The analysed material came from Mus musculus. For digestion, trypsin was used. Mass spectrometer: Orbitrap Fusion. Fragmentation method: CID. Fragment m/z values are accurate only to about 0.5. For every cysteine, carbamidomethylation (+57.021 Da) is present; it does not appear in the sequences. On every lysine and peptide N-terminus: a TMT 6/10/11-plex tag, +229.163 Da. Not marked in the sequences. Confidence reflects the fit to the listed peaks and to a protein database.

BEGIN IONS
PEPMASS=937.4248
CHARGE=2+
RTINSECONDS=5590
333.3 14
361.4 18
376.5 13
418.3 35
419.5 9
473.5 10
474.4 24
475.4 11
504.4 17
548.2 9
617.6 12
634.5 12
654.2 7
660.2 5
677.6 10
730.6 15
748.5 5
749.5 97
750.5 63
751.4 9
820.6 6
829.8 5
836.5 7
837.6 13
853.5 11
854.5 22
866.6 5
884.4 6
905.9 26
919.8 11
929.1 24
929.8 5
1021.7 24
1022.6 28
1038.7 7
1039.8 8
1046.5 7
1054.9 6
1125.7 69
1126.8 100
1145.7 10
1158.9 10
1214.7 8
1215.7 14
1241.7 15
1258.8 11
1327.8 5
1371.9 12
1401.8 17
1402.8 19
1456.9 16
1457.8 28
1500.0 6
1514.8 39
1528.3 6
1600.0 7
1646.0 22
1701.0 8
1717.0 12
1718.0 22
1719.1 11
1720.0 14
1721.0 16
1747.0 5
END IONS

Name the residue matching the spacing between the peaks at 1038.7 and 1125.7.
The two peaks differ by 87.0; this matches serine (S), residue mass 87.0.

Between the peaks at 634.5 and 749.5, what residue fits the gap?
A difference of 115.0 is observed; it matches aspartate (D), residue mass 115.0.

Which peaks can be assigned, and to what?
b4 at 749.5 | y9 at 1125.7 | y4 at 418.3 | b2 at 474.4 | y8-NH3 at 1021.7 | b1 at 361.4 | b9 at 1456.9 | a1 at 333.3 | b3 at 634.5 | b2 isotope at 475.4 | y4 isotope at 419.5 | b7 at 1214.7 | b5 at 836.5 | y8 at 1038.7 | y7 at 820.6 | a10 at 1500.0 | b8 at 1327.8 | y12-H2O(2+) at 748.5

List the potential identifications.
MLCDSW(+31.99)CIEAATR
P(correct): 90%
Also possible: none

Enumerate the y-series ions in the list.
y4, y7, y8 and y9.

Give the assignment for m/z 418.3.
The signal at m/z 418.3 corresponds to y4, namely the last 4 residues (AATR), charge 1+.

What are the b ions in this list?
b1, b2, b3, b4, b5, b7, b8 and b9.

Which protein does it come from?
Very long-chain specific acyl-CoA dehydrogenase, mitochondrial (Acadvl, P50544), residues 602 to 614.